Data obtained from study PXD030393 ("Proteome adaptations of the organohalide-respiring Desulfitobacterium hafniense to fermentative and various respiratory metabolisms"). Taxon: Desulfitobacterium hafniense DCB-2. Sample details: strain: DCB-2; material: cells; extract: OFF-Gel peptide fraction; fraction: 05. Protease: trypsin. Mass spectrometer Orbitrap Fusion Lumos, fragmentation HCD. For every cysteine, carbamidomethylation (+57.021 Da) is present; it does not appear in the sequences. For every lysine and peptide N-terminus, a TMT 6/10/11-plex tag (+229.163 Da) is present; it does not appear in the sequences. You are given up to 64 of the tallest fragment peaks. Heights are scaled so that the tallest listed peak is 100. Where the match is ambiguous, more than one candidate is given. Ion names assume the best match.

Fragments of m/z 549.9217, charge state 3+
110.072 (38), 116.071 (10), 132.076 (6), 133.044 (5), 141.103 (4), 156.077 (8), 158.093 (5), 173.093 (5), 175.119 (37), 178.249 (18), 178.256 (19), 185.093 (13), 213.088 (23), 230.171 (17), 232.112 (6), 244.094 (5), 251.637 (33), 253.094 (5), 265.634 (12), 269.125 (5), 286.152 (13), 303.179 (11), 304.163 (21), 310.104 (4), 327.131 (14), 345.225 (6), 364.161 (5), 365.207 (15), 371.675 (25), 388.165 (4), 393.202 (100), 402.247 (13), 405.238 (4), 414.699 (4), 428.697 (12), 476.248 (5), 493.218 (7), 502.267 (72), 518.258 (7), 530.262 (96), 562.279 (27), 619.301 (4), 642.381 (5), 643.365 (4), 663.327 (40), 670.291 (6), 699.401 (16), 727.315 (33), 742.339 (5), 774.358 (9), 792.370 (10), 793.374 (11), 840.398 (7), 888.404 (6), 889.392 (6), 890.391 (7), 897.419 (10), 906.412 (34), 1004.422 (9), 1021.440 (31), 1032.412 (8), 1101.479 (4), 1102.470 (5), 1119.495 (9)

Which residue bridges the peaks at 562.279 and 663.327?
The gap amounts to 101.048; the matching residue is threonine (T) at residue mass 101.048.

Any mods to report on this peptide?
Yes. What should be reported: dioxidation on M1.

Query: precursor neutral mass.
Take the m/z, subtract 1.00728, multiply what remains by 3, and you get 1646.743 Da.

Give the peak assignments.
110.072	imm(H)
133.044	imm(C(cam))
158.093	y1-NH3
175.119	y1
185.093	int(PD-CO)
213.088	int(PD)
230.171	tag ion
244.094	int(NE)
265.634	b2^2
286.152	y2-NH3
303.179	y2
327.131	int(PDN)
365.207	a1
371.675	b4^2
388.165	int(CVQ)
393.202	b1
402.247	y3
428.697	b5^2
493.218	b6^2
502.267	a2
530.262	b2
562.279	y4
663.327	y5
742.339	b4
774.358	y6-H2O
792.370	y6
888.404	y7-H2O
889.392	y7-NH3
890.391	y7-NH3 13C
906.412	y7
1004.422	y8-NH3
1021.440	y8

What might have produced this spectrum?
M(diox)HPDNETCVQR (confidence 90%)

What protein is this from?
Uncharacterized protein (Dhaf_4669, B8FXR5), residues 1 to 11.

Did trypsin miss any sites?
None.

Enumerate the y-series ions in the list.
y1, y2, y3, y4, y5, y6, y7 and y8.